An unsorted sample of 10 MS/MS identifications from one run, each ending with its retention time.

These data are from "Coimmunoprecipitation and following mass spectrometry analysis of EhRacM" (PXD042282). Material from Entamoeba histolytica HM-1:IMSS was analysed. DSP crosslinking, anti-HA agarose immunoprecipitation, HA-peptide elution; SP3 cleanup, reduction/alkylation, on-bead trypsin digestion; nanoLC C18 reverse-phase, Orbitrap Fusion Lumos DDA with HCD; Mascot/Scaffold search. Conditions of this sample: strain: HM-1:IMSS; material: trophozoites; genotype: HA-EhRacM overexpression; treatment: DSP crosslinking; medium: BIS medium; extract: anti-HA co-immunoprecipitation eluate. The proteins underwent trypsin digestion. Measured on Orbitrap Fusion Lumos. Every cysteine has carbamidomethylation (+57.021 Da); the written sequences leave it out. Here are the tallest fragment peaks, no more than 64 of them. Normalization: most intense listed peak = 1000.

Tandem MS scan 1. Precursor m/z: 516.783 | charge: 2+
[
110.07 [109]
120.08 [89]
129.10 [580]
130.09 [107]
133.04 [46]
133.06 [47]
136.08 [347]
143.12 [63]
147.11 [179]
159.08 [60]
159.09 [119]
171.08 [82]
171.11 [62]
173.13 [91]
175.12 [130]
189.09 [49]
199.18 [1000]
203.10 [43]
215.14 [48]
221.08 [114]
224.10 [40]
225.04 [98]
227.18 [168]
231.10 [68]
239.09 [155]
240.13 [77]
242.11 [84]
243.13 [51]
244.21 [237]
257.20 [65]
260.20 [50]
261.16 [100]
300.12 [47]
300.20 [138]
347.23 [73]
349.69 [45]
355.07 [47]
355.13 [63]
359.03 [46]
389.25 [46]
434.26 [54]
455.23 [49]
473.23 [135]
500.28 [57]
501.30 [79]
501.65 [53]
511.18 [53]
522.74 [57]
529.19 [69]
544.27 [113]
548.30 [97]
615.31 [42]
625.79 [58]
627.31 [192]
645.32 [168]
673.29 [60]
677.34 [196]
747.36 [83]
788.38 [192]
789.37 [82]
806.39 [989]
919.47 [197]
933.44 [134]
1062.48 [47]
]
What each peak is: y1 +K (147.11), y2 +L (260.20), y3 +S (347.23), y4 +S (434.26), y5 +N (548.30), y6 +E (677.34), y7 +E (806.39), y8 +I (919.47), b2 +LI (227.18), y1-H2O (129.10), y1-NH3 (130.09), y7-H2O (788.38), a2 (199.18), IE-CO internal (215.14), IE internal (243.13)
Call: LIEENSSLK (prob. 99%)
Eluted at 34.7 min

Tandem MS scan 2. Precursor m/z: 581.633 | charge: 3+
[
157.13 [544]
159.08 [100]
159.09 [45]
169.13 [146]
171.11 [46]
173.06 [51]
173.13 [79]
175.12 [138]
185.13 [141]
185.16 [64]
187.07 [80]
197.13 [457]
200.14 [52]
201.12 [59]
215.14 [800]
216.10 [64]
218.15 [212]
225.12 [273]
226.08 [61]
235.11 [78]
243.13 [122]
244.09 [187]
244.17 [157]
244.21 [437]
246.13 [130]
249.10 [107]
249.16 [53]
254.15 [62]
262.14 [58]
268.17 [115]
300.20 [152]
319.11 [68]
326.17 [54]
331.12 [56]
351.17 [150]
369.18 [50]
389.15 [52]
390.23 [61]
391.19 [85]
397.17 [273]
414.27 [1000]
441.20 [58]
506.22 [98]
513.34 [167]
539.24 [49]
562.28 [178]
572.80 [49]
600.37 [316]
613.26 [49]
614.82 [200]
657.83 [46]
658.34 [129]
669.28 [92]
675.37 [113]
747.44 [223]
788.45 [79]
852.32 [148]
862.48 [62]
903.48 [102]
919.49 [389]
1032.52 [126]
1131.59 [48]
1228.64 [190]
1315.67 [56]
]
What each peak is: y2 +DK (262.14), y3 +K (390.23), y5 +GD (562.28), y6 +I (675.37), y7 +L (788.45), y8 +D (903.48), y9 +E (1032.52), y10 +V (1131.59), y11 +P (1228.64), y11++ (614.82), y12 +S (1315.67), y12++ (658.34), b2 +AL (185.13), a2 (157.13), PVE internal (326.17), NES internal (331.12), PVED internal (441.20)
Call: ALNESPVEDLIGDKDK (prob. 99%)
Another precursor seems to contribute: ELGDFSVPVAK (2+, m/z 581.31): y2 (218.15), b2 (243.13), y4 (414.27), y5 (513.34), y6 (600.37), y7 (747.44), y9 (919.49)
Eluted at 61.4 min

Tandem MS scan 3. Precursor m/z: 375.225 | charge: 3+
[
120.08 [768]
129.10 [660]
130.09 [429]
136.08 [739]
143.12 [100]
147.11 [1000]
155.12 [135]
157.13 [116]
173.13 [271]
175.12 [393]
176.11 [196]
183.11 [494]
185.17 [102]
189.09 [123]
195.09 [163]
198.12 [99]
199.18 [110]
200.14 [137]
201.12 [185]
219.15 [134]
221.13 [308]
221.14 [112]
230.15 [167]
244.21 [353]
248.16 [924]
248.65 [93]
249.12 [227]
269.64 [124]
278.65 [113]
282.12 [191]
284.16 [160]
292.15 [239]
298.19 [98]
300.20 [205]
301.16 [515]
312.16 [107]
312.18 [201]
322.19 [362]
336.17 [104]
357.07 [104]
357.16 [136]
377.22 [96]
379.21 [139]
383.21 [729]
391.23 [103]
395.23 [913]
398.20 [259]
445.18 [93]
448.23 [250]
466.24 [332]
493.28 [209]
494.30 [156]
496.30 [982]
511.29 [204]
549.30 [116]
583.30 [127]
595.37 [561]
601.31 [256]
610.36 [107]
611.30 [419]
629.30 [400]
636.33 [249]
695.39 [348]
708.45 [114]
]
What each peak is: y1 +R (175.12), y2 +H (312.18), y3 +A (383.21), y4 +I (496.30), y4++ (248.65), y5 +V (595.37), y5++ (298.19), y6 +I (708.45), b3-NH3 (312.16), b4-H2O (398.20), b5-H2O (511.29), b6-H2O (610.36), a2 (200.14)
Call: QVTSIVIAHR (prob. 99%)
Another precursor seems to contribute: AIHGSYVFTK (3+, m/z 374.87): y1 (147.11), y2 (248.16), b3 (322.19), b4 (379.21), y3 (395.23), b5 (466.24), y4 (494.30), b6 (629.30)
Eluted at 39.8 min

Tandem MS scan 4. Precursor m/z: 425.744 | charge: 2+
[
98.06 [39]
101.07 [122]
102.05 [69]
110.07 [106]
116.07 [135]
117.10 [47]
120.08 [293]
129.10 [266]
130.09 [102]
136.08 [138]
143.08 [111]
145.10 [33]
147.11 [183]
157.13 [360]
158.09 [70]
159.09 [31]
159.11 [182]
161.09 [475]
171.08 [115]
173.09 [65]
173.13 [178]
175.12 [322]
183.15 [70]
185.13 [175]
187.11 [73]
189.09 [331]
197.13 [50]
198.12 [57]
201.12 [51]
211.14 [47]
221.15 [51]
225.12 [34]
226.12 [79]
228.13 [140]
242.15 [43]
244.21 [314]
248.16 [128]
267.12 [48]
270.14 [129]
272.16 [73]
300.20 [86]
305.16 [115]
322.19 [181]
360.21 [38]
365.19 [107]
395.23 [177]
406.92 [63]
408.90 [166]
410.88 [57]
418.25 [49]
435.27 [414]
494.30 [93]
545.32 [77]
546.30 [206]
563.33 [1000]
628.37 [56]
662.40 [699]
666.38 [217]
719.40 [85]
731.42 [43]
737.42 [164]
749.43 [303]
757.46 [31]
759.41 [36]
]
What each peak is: y1 +R (175.12), y2 +F (322.19), y3 +I (435.27), y4 +Q (563.33), y5 +V (662.40), y6 +S (749.43), b2 +TS (189.09), y1-NH3 (158.09), y2-NH3 (305.16), y3-NH3 (418.25), y4-H2O (545.32), y4-NH3 (546.30), y6-H2O (731.42), b2-H2O (171.08), b3-H2O (270.14), a2 (161.09), SV-CO internal (159.11), SV internal (187.11), VQ internal (228.13), QI internal (242.15), immonium Q (101.07), immonium F (120.08)
Call: TSVQIFR (prob. 99%)
Another precursor seems to contribute: LATAVFTK (2+, m/z 425.76): y1 (147.11), b2 (185.13), y2 (248.16), y3 (395.23), y4 (494.30), y6 (666.38), y7 (737.42)
Eluted at 47.6 min

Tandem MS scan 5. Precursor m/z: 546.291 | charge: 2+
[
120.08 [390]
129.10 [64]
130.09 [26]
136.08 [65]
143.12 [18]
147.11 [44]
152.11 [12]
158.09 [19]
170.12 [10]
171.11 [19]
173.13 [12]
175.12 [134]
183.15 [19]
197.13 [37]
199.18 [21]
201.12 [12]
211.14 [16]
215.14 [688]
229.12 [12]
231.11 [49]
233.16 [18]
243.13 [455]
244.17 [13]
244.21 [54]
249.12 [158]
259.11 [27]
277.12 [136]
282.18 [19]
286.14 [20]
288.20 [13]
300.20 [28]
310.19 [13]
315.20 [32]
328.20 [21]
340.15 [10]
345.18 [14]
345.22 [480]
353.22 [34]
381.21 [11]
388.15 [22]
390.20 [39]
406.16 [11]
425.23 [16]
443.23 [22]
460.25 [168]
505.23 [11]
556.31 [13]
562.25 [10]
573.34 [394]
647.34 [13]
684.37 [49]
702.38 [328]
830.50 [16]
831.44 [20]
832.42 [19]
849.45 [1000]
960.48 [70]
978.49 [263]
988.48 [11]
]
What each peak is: y1 +R (175.12), y2 +I (288.20), y3 +G (345.22), y4 +D (460.25), y5 +L (573.34), y6 +E (702.38), y7 +F (849.45), y7++ (425.23), y8 +E (978.49), b2 +LE (243.13), b3 +F (390.20), y1-NH3 (158.09), y3-NH3 (328.20), y4-NH3 (443.23), y5-NH3 (556.31), y6-H2O (684.37), y7-H2O (831.44), y7-NH3 (832.42), y8-H2O (960.48), a2 (215.14), GI-CO internal (143.12), GI internal (171.11), LD-CO internal (201.12), LD internal (229.12), EF-CO internal (249.12), EF-H2O internal (259.11), EF internal (277.12), LDG internal (286.14), EFE-H2O internal (388.15), EFE internal (406.16), FELD internal (505.23), immonium F (120.08)
Call: LEFELDGIR (prob. 99%)
Eluted at 69.0 min

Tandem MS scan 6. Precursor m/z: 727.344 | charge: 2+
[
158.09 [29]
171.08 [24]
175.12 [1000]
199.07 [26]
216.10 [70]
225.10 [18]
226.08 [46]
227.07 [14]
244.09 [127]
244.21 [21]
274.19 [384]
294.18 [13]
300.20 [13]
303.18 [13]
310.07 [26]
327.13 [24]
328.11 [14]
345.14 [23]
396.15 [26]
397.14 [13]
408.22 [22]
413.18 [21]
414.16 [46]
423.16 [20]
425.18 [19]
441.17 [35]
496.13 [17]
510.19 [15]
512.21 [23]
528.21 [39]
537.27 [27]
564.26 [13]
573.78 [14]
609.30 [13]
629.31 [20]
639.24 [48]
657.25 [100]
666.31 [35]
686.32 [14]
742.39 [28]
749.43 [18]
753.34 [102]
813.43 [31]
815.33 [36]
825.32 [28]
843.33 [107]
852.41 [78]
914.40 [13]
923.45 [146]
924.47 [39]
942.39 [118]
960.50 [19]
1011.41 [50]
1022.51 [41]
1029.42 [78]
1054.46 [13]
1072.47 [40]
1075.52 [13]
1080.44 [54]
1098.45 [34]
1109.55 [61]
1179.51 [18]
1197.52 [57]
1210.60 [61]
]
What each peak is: y2 +FK (294.18), y3 +N (408.22), y4 +E (537.27), y5 +E (666.31), y6 +S (753.34), y7 +V (852.41), y8 +A (923.45), y9 +V (1022.51), y10 +S (1109.55), y11 +T (1210.60), b2 +NE (244.09), b3 +T (345.14), b2-H2O (226.08), b2-NH3 (227.07), b3-H2O (327.13), b3-NH3 (328.11), b4-H2O (414.16), a2 (216.10)
Call: NETSVAVSEENFK (prob. 99%)
Eluted at 44.9 min

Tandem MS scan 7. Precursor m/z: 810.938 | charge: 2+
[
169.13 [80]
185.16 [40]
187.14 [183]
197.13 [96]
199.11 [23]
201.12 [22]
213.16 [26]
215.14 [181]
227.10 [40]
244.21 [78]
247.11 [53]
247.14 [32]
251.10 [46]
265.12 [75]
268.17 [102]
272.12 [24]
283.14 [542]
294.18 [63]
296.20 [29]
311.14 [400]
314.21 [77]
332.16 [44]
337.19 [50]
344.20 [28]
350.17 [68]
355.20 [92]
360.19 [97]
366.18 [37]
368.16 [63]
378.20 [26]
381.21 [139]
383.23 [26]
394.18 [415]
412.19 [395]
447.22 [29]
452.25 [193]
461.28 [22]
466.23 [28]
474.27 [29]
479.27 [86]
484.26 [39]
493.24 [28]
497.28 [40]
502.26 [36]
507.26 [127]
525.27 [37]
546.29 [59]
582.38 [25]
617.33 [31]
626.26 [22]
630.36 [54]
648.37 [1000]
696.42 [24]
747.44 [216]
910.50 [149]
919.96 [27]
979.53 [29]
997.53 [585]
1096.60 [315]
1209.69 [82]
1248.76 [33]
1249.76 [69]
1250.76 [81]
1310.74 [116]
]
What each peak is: y2 +FK (294.18), y3 +S (381.21), y4 +A (452.25), y6 +PV (648.37), y7 +V (747.44), y8 +Y (910.50), y9 +S (997.53), y10 +V (1096.60), y11 +L (1209.69), y12 +T (1310.74), b2 +FY (311.14), b3 +T (412.19), b4 +L (525.27), y6-H2O (630.36), y9-H2O (979.53), b3-H2O (394.18), b4-H2O (507.26), a2 (283.14), a4 (497.28), VP-CO internal (169.13), LV-CO internal (185.16), TL-CO internal (187.14), VP internal (197.13), LV internal (213.16), TL internal (215.14), YT-H2O internal (247.11), SY internal (251.10), YT internal (265.12), PVA internal (268.17), VPV internal (296.20), TLV internal (314.21), VSY-H2O internal (332.16), VSY internal (350.17), PVAS internal (355.20), YVP internal (360.19), YTL internal (378.20), SYVP internal (447.22), PVASF internal (502.26)
Call: FYTLVSYVPVASFK (prob. 99%)
Eluted at 82.0 min

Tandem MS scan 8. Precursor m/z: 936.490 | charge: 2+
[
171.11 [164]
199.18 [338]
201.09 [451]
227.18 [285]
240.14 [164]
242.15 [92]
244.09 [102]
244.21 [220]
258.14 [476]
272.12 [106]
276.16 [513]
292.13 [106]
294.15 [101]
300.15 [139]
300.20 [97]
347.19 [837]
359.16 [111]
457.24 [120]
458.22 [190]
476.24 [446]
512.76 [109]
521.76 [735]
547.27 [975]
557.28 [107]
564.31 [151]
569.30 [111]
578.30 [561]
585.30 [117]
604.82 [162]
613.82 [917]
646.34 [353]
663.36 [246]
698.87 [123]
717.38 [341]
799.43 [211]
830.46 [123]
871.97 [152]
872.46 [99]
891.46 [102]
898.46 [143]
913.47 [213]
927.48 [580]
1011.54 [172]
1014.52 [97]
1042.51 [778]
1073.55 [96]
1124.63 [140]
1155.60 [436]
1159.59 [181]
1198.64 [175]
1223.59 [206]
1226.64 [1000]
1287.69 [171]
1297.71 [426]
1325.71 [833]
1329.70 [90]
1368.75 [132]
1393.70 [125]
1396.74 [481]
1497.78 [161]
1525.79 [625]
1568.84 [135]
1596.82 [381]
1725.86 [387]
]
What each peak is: y2 +EK (276.16), y3 +A (347.19), y4 +E (476.24), y5 +A (547.27), y6 +V (646.34), y7 +A (717.38), y8 +L (830.46), y10 +NE (1073.55), y12 +TI (1287.69), y16++ (871.97), b2 +EA (201.09), b5 +IRD (585.30), b7 +TI (799.43), b8 +N (913.47), b8++ (457.24), b9 +E (1042.51), b9++ (521.76), b10 +L (1155.60), b10++ (578.30), b11 +A (1226.64), b11++ (613.82), b12 +V (1325.71), b12++ (663.36), b13 +A (1396.74), b13++ (698.87), b14 +E (1525.79), b15 +A (1596.82), b16 +E (1725.86), y2-H2O (258.14), y4-H2O (458.22), b9-H2O++ (512.76), b10-H2O++ (569.30), b11-H2O++ (604.82), a9 (1014.52), a11 (1198.64), a12 (1297.71), a13 (1368.75), a14 (1497.78), prec-H2O++ (927.48), AV internal (171.11), AVA internal (242.15), NE internal (244.09), AEA internal (272.12), VAE internal (300.15)
Call: EAIRDTINELAVAEAEK (prob. 99%)
Eluted at 65.1 min

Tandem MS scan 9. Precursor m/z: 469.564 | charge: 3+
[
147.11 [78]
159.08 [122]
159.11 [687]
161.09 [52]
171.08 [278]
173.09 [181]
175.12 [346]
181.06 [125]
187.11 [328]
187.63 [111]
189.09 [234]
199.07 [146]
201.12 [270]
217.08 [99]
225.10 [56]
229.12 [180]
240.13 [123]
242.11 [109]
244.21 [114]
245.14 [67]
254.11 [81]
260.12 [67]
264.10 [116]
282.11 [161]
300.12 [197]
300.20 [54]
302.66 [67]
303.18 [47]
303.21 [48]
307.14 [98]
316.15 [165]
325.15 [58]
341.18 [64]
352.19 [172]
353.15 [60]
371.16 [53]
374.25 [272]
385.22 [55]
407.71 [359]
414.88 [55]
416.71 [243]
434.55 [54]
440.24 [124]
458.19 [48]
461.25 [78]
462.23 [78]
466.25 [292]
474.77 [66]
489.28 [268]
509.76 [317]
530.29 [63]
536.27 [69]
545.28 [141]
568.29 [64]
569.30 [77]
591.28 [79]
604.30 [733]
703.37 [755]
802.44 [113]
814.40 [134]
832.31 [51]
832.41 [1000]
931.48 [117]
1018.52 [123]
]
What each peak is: y1 +R (175.12), y2 +K (303.21), y3 +A (374.25), y3++ (187.63), y4 +D (489.28), y4++ (245.14), y5 +D (604.30), y5++ (302.66), y6 +V (703.37), y6++ (352.19), y7 +E (832.41), y7++ (416.71), y8 +V (931.48), y8++ (466.25), y9 +S (1018.52), y9++ (509.76), y10++ +A (545.28), b2 +ES (217.08), y7-H2O (814.40), y7-H2O++ (407.71), y10-H2O++ (536.27), b2-H2O (199.07), b3-H2O (300.12), b4-H2O (371.16), b5-H2O (458.19), a2 (189.09), AS internal (159.08), SV-CO internal (159.11), TA internal (173.09), SV internal (187.11), VE-CO internal (201.12), VE internal (229.12), STA-H2O internal (242.11), STA internal (260.12), SVE internal (316.15)
Call: ESTASVEVDDAKR (prob. 99%)
Eluted at 27.6 min

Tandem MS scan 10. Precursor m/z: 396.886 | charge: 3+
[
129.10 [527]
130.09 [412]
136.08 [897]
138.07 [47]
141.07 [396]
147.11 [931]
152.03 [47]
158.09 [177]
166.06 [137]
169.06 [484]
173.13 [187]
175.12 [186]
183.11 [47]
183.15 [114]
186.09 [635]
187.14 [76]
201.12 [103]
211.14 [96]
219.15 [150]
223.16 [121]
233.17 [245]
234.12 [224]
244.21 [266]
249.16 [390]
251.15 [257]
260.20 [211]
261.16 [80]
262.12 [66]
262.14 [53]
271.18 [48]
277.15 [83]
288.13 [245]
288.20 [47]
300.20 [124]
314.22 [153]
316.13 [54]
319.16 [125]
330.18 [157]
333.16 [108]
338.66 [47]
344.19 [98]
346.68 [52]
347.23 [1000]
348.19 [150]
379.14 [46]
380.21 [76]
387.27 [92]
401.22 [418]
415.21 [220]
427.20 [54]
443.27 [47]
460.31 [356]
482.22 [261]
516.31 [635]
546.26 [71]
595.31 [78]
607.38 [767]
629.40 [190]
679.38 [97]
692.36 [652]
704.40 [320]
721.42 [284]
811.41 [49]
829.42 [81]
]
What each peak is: y1 +K (147.11), y2 +D (262.14), y3 +G (319.16), y4 +Y (482.22), y5 +I (595.31), y6 +P (692.36), y6++ (346.68), y7 +H (829.42), y7++ (415.21), y1-H2O (129.10), y1-NH3 (130.09), y7-H2O (811.41), a2 (219.15), PIYGD internal (546.26), immonium Y (136.08)
Call: VFLHPIYGDK (prob. 99%)
Another precursor seems to contribute: ANFISIK (2+, m/z 396.73): b2 (186.09), y2 (260.20), b3 (333.16), y3 (347.23), y4 (460.31), y5 (607.38), y6 (721.42)
Eluted at 51.1 min